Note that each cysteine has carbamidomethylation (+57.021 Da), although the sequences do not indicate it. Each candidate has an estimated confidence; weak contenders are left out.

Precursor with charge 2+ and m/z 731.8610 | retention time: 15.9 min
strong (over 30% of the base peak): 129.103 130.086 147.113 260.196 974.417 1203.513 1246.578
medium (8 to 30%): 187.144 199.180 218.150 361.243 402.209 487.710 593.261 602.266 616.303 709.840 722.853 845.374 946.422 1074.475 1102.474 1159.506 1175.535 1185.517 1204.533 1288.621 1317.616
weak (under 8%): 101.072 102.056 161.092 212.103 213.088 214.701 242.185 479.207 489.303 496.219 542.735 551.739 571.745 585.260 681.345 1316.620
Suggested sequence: TSGRVDDNEQTIK (confident)
Elemental formula: C58H99N19O25
Calculated monoisotopic mass: 1461.7059 Da
Error: +1.0 ppm
Bonds covered: 7 of 12
Protein match: adenylate kinase (DPMN_152544, A0A9D4FHM8)
Observed mass: 1461.707 Da
Order taken from the database: T1-R4, V5-D6, D7-N8
Peak labels: 147.11 y1 +K; 260.20 y2 +I; 361.24 y3 +T; 489.30 y4 +Q; 402.21 b4; 616.30 b6 +VD; 845.37 b8 +DN; 974.42 b9 +E; 487.71 b9++; 1102.47 b10 +Q; 551.74 b10++; 1203.51 b11 +T; 602.27 b11++; 1316.62 b12 +I; 129.10 y1-H2O; 130.09 y1-NH3; 242.19 y2-H2O; 542.74 b10-H2O++; 1185.52 b11-H2O; 593.26 b11-H2O++; 161.09 a2; 946.42 a9; 1074.48 a10; 1175.54 a11; 722.85 parent-H2O++; 101.07 imm. Q; 102.06 imm. E

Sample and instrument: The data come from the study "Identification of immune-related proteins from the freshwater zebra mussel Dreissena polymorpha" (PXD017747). Organism of origin: Dreissena polymorpha. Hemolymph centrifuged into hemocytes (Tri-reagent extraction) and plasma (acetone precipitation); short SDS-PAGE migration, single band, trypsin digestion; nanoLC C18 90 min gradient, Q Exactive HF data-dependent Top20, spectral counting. Proteins were digested with trypsin. The mass spectrometer was Q Exactive HF.